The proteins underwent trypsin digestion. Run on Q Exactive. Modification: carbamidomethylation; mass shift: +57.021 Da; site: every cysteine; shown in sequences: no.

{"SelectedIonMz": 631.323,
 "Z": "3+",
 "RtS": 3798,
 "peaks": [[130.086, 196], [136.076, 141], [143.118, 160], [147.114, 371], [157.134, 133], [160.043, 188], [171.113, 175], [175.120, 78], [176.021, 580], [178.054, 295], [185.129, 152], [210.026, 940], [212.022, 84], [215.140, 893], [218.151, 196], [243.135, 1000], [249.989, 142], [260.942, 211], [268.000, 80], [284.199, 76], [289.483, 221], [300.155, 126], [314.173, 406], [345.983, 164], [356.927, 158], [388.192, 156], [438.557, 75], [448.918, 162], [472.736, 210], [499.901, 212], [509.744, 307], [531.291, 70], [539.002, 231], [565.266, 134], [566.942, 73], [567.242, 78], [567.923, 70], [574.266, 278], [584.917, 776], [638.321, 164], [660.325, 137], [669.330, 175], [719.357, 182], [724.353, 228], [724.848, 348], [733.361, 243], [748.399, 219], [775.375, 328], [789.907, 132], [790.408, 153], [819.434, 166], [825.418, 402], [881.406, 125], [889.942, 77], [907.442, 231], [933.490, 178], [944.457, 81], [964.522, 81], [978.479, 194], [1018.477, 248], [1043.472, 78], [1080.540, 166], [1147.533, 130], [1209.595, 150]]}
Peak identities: 130.086 = y1-NH3 | 147.114 = y1 | 215.140 = a2 | 243.135 = b2 | 314.173 = b3 | 660.325 = y12-H2O²⁺ | 669.330 = y12²⁺ | 724.353 = y13-H2O²⁺ | 724.848 = y13-NH3²⁺ | 733.361 = y13²⁺ | 748.399 = y7 | 789.907 = y14²⁺ | 790.408 = y14²⁺ isotope | 819.434 = y8 | 825.418 = y15²⁺ | 889.942 = y16²⁺ | 933.490 = y9 | 1080.540 = y10 | 1209.595 = y11
Proposed peptide: LEAIQQEFNASQSGNKK (firm, 99%)
Elemental formula: C80H130N24O29; Calculated mass: 1890.9436 Da; Explained intensity: 39%; Bonds covered: 11 of 16; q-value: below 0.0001; Observed mass: 1890.947 Da; Order not shown by the fragments: S11-K16